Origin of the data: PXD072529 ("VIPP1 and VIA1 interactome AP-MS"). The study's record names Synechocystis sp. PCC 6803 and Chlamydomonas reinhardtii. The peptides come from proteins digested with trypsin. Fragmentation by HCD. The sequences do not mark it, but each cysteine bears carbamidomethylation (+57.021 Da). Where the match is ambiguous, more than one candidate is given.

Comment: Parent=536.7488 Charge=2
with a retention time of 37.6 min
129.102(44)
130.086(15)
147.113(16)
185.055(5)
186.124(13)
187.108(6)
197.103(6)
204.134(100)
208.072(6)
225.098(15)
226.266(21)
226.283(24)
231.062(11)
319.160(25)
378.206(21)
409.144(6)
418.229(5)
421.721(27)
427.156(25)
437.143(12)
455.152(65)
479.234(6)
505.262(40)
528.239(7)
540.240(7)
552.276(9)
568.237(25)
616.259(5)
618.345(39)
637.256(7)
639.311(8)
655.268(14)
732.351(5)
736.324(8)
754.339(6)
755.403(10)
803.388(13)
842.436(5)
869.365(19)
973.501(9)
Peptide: DDSHISVDGK
Confidence: very high, 99%
Modified residues: none; Calculated mass: 1071.4833 Da; Mass error: -0.2 ppm; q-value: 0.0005; Protein: Glyceraldehyde-3-phosphate dehydrogenase A, chloroplastic (GAPA, P50362); Species: Chlamydomonas reinhardtii
Fragment annotation: {"y2": 204.134, "b4": 455.152, "y1-H2O": 129.102, "y5": 505.262, "y6": 618.345, "y8²⁺": 421.721, "a4": 427.156, "y3": 319.160, "b5": 568.237, "y7²⁺": 378.206, "b8": 869.365, "y1": 147.113, "y1-NH3": 130.086, "internal SH": 225.098, "b6": 655.268, "y2-H2O": 186.124, "b4-H2O": 437.143, "b2": 231.062, "y7": 755.403, "b7-H2O": 736.324, "b6-H2O": 637.256, "a5": 540.240, "parent-NH3²⁺": 528.239, "b7": 754.339, "internal SH-CO": 197.103, "y2-NH3": 187.108, "y9²⁺": 479.234, "y4": 418.229, "y8": 842.436}